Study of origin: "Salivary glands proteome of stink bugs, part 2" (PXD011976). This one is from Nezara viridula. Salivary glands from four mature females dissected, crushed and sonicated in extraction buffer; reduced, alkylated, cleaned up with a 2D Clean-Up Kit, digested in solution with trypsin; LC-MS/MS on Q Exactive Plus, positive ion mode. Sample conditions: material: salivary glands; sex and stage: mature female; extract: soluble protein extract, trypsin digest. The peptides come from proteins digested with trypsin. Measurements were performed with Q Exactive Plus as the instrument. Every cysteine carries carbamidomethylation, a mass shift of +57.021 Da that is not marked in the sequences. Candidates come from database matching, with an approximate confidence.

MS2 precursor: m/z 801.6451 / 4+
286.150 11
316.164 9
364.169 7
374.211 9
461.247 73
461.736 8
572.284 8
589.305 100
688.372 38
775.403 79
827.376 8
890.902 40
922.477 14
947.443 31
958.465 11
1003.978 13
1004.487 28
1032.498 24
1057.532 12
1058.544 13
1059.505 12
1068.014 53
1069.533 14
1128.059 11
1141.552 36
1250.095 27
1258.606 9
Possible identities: {"LPEQGSSGAQEEETTVHIIGAFFSVQSAQR": "highly likely, 90%"}
Modifications: none; Chemical formula: C138H215N39O49; Explained intensity: 91%; Bonds covered: 12 of 29; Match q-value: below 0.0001; From protein: RRM domain-containing protein (NEZAVI_LOCUS5128, A0A9P0H4U6); Protein's organism: Nezara viridula; Precursor neutral mass: 3202.551 Da; Residues the ladder does not order: L1-A9, Q10-H17, A28-R30
Peak labels: y2-17 286.15 | y3 374.21 | y4 461.25 | y8^2 461.74 | y5-17 572.28 | y5 589.31 | y6 688.37 | y7 775.40 | b9 827.38 | b17^2 890.90 | y8 922.48 | b18^2 947.44 | b19^2 1003.98 | b19^2 iso1 1004.49 | b20^2 1032.50 | b21-17^2 1059.51 | b21^2 1068.01 | y9 1069.53 | b22^2 1141.55 | b24-17^2 1250.10 | b24^2 1258.61